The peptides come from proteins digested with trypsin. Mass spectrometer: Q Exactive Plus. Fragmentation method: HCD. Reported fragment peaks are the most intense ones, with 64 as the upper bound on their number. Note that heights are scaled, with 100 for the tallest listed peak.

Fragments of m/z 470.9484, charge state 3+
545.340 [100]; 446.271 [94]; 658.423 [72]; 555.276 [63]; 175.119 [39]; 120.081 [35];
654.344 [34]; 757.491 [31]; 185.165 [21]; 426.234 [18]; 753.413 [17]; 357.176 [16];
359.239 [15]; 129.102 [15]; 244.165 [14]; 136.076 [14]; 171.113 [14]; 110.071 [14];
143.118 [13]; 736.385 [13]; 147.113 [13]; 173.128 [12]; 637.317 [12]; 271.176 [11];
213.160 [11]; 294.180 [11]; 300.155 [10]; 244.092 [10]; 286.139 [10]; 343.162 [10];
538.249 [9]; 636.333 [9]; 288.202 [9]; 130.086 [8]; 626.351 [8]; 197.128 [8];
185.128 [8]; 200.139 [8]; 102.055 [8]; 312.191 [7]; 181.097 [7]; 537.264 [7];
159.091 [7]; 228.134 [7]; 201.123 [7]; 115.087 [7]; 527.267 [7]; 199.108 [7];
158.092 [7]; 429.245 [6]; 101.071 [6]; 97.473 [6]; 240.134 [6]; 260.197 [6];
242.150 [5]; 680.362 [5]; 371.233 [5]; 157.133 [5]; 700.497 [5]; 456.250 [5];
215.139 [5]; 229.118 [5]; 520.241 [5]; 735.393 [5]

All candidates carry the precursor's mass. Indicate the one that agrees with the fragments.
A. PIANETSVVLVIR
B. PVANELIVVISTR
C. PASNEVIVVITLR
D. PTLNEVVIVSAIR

D.

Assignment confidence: 0.99
Peaks accounted for:
mz,ion
102.055,imm E
157.133,int. AI-CO
158.092,y1-NH3
171.113,a2
175.119,y1
181.097,b2-H2O
185.128,int. AI
185.165,int. VI-CO
197.128,int. TL-H2O
199.108,b2
200.139,int. LN-CO
201.123,int. EV-CO
213.160,int. VI
215.139,int. TL
228.134,int. LN
229.118,int. EV
244.092,int. NE
271.176,y2-NH3
288.202,y2
294.180,b3-H2O
312.191,b3
343.162,int. NEV
357.176,int. LNE
359.239,y3
426.234,b4
429.245,y4-NH3
446.271,y4
537.264,b5-H2O
538.249,b5-NH3
545.340,y5
555.276,b5
626.351,a6
636.333,b6-H2O
637.317,b6-NH3
654.344,b6
658.423,y6
736.385,b7-NH3
753.413,b7
757.491,y7